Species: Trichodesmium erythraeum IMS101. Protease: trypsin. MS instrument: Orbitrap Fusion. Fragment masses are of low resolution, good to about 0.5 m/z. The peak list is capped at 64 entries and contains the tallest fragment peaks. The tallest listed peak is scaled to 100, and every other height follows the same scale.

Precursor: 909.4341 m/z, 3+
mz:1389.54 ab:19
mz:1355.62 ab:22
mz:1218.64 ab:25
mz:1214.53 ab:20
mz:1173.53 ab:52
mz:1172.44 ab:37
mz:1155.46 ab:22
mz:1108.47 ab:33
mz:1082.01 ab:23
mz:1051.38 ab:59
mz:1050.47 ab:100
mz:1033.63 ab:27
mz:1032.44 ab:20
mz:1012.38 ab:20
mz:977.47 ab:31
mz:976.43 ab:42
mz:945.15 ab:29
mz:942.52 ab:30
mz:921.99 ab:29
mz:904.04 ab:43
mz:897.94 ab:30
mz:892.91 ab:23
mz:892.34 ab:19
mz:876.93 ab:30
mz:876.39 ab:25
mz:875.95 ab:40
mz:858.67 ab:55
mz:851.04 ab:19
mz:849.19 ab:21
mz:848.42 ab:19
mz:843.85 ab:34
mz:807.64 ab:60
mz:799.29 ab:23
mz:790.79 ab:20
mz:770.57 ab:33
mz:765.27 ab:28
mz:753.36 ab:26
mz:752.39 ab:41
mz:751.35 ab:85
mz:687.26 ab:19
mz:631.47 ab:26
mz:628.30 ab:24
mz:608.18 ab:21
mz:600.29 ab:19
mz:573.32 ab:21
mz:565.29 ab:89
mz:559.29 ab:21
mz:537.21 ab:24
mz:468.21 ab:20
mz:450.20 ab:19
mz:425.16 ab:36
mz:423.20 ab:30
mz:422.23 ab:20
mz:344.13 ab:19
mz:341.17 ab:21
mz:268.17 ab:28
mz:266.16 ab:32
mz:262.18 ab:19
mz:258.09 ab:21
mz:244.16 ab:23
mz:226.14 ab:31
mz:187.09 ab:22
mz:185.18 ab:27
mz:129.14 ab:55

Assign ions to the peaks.
mz,ion
423.20,y3 +FEK
537.21,y4 +N
608.18,y5 +A
1050.47,y9
875.95,y15^2
1082.01,y18^2 +WPQ
185.18,b2 +AL
450.20,b4 +QH
565.29,b5 +D
751.35,b6 +W
848.42,b7 +P
425.16,b7^2
976.43,b8 +Q
1172.44,b10 +PV
129.14,y1-H2O
258.09,y2-H2O
1032.44,y9-H2O
1155.46,b10-NH3
422.23,a4
752.39,b6 isotope
977.47,b8 isotope
1051.38,y9 isotope

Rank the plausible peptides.
ALQHDWPQPVFNDKPETDANFEK [0.99]

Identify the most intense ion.
m/z 1050.47 = y9; the last 9 residues (PETDANFEK), charge 1+.

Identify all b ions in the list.
b2, b4, b5, b6, b7, b8 and b10.